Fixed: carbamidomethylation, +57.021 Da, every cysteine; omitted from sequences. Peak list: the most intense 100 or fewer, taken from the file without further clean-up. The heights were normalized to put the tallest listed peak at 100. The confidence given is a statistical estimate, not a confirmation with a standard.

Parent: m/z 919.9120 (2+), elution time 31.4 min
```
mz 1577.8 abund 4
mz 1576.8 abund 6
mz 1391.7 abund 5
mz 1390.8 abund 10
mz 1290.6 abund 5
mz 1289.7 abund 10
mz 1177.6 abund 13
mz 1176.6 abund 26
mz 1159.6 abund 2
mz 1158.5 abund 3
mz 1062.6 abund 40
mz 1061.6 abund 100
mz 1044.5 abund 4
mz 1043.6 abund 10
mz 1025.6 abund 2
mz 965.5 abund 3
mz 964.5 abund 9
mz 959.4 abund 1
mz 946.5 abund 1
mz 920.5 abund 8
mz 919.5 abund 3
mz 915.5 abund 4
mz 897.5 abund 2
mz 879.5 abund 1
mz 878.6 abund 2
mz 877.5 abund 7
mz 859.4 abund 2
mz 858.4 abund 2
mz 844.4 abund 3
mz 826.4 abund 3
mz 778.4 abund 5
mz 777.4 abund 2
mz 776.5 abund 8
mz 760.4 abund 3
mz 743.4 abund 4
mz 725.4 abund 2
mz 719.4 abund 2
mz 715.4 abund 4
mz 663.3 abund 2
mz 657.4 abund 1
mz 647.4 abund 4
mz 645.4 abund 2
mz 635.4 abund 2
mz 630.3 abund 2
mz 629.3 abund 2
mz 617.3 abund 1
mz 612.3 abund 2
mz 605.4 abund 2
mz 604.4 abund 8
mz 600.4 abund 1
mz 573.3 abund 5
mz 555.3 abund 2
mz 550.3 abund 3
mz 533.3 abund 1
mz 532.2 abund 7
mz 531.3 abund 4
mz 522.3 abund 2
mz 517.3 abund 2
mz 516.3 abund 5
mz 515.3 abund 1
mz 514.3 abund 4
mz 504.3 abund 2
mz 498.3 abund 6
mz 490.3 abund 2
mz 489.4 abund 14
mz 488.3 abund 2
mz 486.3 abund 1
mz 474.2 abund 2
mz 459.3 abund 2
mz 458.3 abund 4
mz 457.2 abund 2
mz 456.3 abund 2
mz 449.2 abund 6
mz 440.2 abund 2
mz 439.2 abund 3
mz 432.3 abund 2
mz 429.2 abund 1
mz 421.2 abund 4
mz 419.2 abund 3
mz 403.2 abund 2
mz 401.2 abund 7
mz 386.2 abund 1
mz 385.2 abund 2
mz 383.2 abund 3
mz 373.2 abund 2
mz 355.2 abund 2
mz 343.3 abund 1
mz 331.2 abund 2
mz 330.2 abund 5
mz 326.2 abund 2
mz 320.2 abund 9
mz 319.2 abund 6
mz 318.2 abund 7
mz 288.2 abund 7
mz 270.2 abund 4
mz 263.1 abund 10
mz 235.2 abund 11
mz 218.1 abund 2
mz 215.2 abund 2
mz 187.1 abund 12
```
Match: MMGETLDPSTGDDGLTAK (0.99)
Modified residues: none
Elemental formula: C74H123N19O31S2
Theoretical neutral mass: 1837.8074 Da
Precursor error: +1.1 ppm
Share of listed intensity explained: 66%
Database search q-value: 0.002
Assigned peaks: [(1061.6, "y(11)"), (1062.6, "y(11) 13C"), (1176.6, "y(12)"), (489.4, "y(5)"), (1177.6, "y(12) 13C"), (235.2, "a(2)"), (1043.6, "y(11)-H2O"), (1390.8, "y(14)"), (263.1, "b(2)"), (1289.7, "y(13)"), (320.2, "b(3)"), (964.5, "y(10)"), (776.5, "y(8)"), (604.4, "y(6)"), (877.5, "y(9)"), (532.2, "b(5)-H2O"), (449.2, "b(4)"), (319.2, "y(3)"), (1576.8, "y(16)"), (1391.7, "y(14) 13C"), (1290.6, "y(13) 13C"), (778.4, "b(7)"), (421.2, "a(4)"), (1577.8, "y(16) 13C"), (531.3, "y(11)++"), (550.3, "b(5)"), (1158.5, "y(12)-H2O"), (965.5, "y(10) 13C"), (858.4, "b(8)-NH3"), (777.4, "y(8) 13C"), (490.3, "y(5) 13C"), (878.6, "y(9) 13C"), (719.4, "y(7)"), (605.4, "y(6) 13C"), (533.3, "b(5)-H2O 13C")]

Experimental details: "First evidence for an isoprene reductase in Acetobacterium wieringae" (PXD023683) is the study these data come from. Experimental condition: organism: enrichment culture (Acetobacterium wieringae and Comamonas sp.); material: cells; medium: H2/bicarbonate minimal medium; treatment: isoprene; time: 10 days. Protease: trypsin. Spectra were recorded on Orbitrap Fusion Lumos using HCD fragmentation. Fragment m/z values are accurate only to about 0.5.